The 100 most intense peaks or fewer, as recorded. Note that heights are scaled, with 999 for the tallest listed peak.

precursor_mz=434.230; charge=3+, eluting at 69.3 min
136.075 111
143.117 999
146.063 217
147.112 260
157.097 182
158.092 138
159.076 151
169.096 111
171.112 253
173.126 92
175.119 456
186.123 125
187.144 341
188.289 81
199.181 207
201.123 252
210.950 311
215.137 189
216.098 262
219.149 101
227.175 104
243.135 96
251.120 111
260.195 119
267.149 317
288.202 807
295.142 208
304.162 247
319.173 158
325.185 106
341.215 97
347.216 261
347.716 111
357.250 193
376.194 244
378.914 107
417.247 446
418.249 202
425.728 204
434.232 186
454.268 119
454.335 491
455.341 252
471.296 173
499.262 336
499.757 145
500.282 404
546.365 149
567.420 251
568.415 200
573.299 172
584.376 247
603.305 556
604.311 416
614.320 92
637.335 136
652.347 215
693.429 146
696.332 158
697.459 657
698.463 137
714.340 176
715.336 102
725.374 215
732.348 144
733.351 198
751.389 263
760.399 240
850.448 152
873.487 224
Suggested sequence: GVFFVNHPDLR
Probability correct: 0.99
Monoisotopic mass: 1299.6724 Da; Backbone bonds with an ion: 8 of 10; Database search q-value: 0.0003; Neutral mass: 1299.668 Da; Order taken from the database: G1-V2, P8-D9
Interpreted peaks: 157.097 b2, 158.092 y1-NH3, 175.119 y1, 288.202 y2, 304.162 b3, 319.173 y5^2, 376.194 y6^2, 425.728 y7^2, 434.232 parent^3, 499.262 y8^2, 500.282 y4, 637.335 y5, 751.389 y6, 850.448 y7

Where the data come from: The sample was obtained from Cricetulus griseus. The sample: strain: CHO-K1 (monoclonal antibody producing); material: cells; medium: SFM-II; treatment: temperature shift to 31 °C. Enzyme used for proteolysis: trypsin. Mass spectrometer: Orbitrap Eclipse. Fragmentation method: HCD.